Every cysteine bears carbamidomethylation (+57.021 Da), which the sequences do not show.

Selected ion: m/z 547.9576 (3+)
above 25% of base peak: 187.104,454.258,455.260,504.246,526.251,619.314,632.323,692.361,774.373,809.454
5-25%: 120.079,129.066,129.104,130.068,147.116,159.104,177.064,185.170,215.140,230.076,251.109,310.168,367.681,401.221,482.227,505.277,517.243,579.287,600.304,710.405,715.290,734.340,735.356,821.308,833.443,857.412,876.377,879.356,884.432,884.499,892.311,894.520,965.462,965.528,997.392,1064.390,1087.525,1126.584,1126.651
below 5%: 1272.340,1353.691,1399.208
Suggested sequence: NPNLASLVVDPEFAR (prob. 60%)
Precursor neutral mass: 1640.851 Da
Ions assigned: 120.079 -> immonium F, 310.168 -> y5++, 367.681 -> y6++, 579.287 -> b6-H2O, 619.314 -> y5, 692.361 -> b7-H2O, 734.340 -> y6, 809.454 -> b8

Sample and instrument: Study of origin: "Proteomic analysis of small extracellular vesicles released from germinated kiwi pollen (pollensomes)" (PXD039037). The sample analysed here came from Actinidia chinensis. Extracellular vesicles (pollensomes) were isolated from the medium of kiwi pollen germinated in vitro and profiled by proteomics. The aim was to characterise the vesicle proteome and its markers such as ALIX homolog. Recorded for this sample: material: extracellular vesicles from pollen; treatment: germinated pollen; medium: germination medium (10% sucrose, boric acid, calcium nitrate). Proteins were digested with trypsin. Tandem mass spectra were obtained on TripleTOF 6600.